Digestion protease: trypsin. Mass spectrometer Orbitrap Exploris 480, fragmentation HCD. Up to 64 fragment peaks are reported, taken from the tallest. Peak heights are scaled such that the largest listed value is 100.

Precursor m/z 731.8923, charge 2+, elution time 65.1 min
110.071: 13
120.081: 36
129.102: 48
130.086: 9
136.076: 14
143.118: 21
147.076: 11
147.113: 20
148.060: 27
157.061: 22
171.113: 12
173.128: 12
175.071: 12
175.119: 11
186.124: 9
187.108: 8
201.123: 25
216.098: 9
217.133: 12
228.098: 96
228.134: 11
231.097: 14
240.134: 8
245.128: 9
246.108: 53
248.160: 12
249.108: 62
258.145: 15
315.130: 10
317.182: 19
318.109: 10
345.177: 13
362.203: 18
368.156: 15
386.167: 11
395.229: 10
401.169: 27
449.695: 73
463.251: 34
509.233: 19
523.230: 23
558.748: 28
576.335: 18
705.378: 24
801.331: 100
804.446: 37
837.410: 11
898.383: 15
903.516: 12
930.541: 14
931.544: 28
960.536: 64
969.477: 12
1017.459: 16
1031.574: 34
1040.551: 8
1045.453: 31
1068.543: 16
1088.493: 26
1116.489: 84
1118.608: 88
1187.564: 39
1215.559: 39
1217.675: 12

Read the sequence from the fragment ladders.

The uncharged mass of the precursor at m/z 731.8923 (2+) is 1461.770 Da.

The y ions, taken from the C-terminus, build up from water plus a proton (19.018):
y1 147.113: +128.095 = K
y3 362.203: +215.090 = a gap that fits N + T, or Q + S (order open)
y4 463.251: +101.048 = T
y5 576.335: +113.084 = L/I
y6 705.378: +129.043 = E
y7 804.446: +99.068 = V
y8 903.516: +99.070 = V
y9 960.536: +57.020 = G
y10 1031.574: +71.038 = A
y11 1118.608: +87.034 = S
y12 1217.675: +99.067 = V
Between the last y ion and the whole peptide (MH+): 245.10 = a gap that fits M + N (order open)

b ions, from the N-terminus, starting at a proton (1.007):
b2 175.071: +174.064 = tentatively S + S
b3 246.108: +71.037 = A
b4 345.177: +99.069 = V

Together the steps give [174.064 Da]AVSAGVVELT[215.090 Da]K, with each open stretch written as its mass. Mass does not tell L from I, so L stands for either.

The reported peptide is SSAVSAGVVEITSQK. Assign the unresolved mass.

SS weighs 174.064, for the gap of 174.064.
SQ weighs 215.091, for the gap of 215.090.
Whole peptide: calculated 1461.767 Da, measured 1461.770.

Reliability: 0.99
Fragment ions: 129.102 = y1-H2O, 130.086 = y1-NH3, 147.076 = a2, 147.113 = y1, 157.061 = b2-H2O, 175.071 = b2, 216.098 = int SAG, 228.098 = b3-H2O, 228.134 = int AGV, 246.108 = b3, 258.145 = y2-NH3, 317.182 = a4, 345.177 = b4, 362.203 = y3, 463.251 = y4, 576.335 = y5, 705.378 = y6, 804.446 = y7, 903.516 = y8, 960.536 = y9, 1031.574 = y10, 1118.608 = y11, 1217.675 = y12